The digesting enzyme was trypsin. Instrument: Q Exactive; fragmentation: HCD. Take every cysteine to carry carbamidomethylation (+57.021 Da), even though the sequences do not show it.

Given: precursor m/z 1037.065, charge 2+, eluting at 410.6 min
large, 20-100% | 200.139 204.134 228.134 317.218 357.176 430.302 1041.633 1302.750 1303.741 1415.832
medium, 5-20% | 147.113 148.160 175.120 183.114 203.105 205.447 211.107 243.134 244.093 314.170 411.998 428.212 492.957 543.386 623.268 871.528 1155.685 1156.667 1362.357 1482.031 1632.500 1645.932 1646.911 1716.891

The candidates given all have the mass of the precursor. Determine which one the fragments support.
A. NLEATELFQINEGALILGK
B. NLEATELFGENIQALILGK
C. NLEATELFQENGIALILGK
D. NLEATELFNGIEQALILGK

D, NLEATELFNGIEQALILGK. Matched b and y ions per candidate: 12 for A, 12 for B, 12 for C and 14 for D.

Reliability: 0.99
Assigned peaks: y(1) 147.113, a(2) 200.139, y(2) 204.134, b(2)-NH3 211.107, b(2) 228.134, int. LE 243.134, int. LEA 314.170, y(3) 317.218, b(3) 357.176, b(4) 428.212, y(4) 430.302, y(5) 543.386, y(8) 871.528, y(10) 1041.633, y(11) 1155.685, y(12) 1302.750, y(13) 1415.832, y(15) 1645.932